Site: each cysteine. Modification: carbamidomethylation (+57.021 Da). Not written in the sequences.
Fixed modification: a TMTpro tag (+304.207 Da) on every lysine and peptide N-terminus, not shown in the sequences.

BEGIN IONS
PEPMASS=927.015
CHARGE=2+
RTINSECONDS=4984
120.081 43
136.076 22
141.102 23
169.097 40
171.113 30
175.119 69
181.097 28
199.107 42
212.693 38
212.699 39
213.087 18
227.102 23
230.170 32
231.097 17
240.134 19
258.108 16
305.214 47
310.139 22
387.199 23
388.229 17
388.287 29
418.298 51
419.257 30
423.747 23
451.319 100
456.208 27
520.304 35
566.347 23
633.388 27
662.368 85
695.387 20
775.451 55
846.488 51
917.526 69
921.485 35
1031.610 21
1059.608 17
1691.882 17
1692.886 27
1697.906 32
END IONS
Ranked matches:
#1 NTLLNGAAIFFPDR, 0.99
Chemical formula: C79[13C]7H134N20[15N]2O23 | Matched intensity: 23% | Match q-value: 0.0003 | Observed mass: 1852.015 Da | Order not shown by the fragments: L4-A8, I9-F11, P12-D13
Assigned peaks: {"175.119": "y1", "387.199": "y3", "419.257": "b1", "520.304": "b2", "633.388": "b3", "1059.608": "b8", "1031.610": "a8", "120.081": "imm F", "305.214": "whole tag"}

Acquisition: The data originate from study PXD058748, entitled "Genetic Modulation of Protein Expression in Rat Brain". Species: Rattus norvegicus. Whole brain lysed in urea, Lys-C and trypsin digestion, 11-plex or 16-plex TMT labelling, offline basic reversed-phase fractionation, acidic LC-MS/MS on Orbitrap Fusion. The sample: material: whole brain. The digestion used trypsin. Mass spectrometer: Orbitrap Fusion. Fragmentation method: HCD.